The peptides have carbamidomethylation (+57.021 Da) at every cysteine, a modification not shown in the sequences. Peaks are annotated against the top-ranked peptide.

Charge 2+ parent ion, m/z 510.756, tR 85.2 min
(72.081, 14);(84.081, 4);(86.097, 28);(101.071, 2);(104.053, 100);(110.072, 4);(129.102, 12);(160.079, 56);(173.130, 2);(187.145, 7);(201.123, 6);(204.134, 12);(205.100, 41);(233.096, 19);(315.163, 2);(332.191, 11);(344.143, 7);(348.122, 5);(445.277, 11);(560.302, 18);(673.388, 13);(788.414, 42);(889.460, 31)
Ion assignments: 204.134 [y2] | 332.191 [y3] | 445.277 [y4] | 560.302 [y5] | 673.388 [y6] | 788.414 [y7] | 889.460 [y8] | 233.096 [b2] | 348.122 [b3] | 129.102 [y1-18] | 315.163 [y3-17] | 205.100 [a2] | 344.143 [internal DLD] | 84.081 [immonium K-17] | 86.097 [immonium L/I] | 101.071 [immonium Q] | 104.053 [immonium M]
Best match: MTDLDLQGK (firm, 99%)
Modified residues: none
Formula: C42H73N11O16S
Calculated mass: 1019.4957 Da
Matched intensity: 80%
Backbone bonds with an ion: 7 of 8
Taxon: Pseudomonas putida
Neutral mass: 1019.497 Da
Order not shown by the fragments: G8-K9

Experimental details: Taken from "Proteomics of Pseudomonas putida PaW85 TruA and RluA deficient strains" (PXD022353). organism=Pseudomonas putida KT2440. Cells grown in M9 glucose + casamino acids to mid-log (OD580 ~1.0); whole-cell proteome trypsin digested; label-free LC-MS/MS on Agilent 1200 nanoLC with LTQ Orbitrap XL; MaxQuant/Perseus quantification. Recorded for this sample: strain: PaW85 (KT2440 isogenic); material: whole cells; genotype: truA deletion; medium: M9 glucose + casamino acids; time: mid-log phase. Proteins were proteolysed with trypsin. Acquisition was done on LTQ Orbitrap XL.